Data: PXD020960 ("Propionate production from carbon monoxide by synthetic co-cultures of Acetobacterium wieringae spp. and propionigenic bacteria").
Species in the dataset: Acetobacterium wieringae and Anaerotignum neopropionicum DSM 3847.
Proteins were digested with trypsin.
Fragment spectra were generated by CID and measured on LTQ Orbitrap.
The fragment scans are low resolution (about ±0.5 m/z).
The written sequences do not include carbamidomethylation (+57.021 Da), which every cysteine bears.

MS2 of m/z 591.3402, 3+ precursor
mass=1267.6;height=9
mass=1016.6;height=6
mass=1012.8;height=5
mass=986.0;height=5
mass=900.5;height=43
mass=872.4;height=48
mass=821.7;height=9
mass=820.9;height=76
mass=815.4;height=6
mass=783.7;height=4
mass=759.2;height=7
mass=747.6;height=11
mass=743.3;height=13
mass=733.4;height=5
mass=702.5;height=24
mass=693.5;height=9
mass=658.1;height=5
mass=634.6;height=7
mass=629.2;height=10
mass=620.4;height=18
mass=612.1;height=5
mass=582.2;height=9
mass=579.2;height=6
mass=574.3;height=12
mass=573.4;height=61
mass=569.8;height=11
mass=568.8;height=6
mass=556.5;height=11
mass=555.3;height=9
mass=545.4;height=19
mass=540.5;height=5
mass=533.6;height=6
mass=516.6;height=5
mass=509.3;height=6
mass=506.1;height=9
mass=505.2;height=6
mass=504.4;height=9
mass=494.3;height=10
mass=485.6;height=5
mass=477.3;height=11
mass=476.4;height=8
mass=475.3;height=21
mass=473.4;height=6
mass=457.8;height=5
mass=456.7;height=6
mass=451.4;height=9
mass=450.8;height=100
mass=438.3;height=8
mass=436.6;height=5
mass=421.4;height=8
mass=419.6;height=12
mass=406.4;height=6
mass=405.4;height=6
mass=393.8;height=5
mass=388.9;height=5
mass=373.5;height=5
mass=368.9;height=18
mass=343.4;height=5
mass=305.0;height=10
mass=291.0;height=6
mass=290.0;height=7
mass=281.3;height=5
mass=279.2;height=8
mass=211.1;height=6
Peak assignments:
279.2 y2
900.5 y8
450.8 y8++
629.2 y12++
702.5 y13++
815.4 y15++
573.4 b6
743.3 b8
872.4 b9
436.6 b9++
1267.6 b13
634.6 b13++
747.6 b15++
820.9 b16++
506.1 y9-H2O++
693.5 y13-H2O++
555.3 b6-H2O
568.8 b12-H2O++
574.3 b6 isotope
Likeliest peptide: AALIFGGIEPGKLPEFL, probability 0.99
Mods: none
Chemical formula: C86H134N18O22
Calculated monoisotopic mass: 1770.9920 Da
Intensity explained: 57%
Backbone bonds with an ion: 9 of 16
Cleavage: one end was not made by the enzyme
Order taken from the database: G7-I8, P10-L13, P14-E15